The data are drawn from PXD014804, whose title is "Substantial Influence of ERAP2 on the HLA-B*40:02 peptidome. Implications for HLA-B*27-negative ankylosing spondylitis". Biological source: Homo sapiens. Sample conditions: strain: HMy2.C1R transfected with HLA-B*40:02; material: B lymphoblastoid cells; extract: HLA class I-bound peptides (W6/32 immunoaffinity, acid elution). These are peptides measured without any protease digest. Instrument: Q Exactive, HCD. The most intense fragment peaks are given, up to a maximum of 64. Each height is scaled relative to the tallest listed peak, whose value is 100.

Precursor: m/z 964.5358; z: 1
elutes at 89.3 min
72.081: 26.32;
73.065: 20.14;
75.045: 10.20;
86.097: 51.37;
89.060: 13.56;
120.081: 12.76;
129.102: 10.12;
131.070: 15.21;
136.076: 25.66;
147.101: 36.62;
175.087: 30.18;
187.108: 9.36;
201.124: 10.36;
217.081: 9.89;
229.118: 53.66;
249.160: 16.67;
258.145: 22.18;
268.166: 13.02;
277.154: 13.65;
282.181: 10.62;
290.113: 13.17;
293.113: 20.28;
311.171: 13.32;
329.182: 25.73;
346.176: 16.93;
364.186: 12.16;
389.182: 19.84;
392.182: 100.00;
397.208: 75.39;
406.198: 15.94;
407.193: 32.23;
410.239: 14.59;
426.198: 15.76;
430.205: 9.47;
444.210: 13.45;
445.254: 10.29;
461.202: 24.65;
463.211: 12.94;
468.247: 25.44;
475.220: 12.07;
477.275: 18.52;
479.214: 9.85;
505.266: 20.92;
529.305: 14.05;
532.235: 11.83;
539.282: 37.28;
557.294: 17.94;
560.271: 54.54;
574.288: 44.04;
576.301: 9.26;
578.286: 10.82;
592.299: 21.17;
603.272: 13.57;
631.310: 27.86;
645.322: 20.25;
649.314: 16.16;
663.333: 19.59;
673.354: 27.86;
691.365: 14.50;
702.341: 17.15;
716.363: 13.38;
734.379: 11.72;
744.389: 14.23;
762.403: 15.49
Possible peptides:
#1 VEYISVAAL (confidence 0.98)
Modifications: none; Elemental formula: C45H73N9O14; Calculated mass: 963.5277 Da; Error: +0.9 ppm; Cleavages seen: 6 of 8; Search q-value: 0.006; Organism: Homo sapiens; Neutral mass: 963.529 Da
Labelled peaks: 229.118 b2 | 392.182 b3 | 505.266 b4 | 592.299 b5 | 691.365 b6 | 762.403 b7 | 574.288 b5-H2O | 673.354 b6-H2O | 744.389 b7-H2O | 201.124 a2 | 364.186 a3 | 258.145 SVA internal | 329.182 SVAA internal | 406.198 EYI internal | 72.081 imm(V) | 86.097 imm(L/I) | 136.076 imm(Y)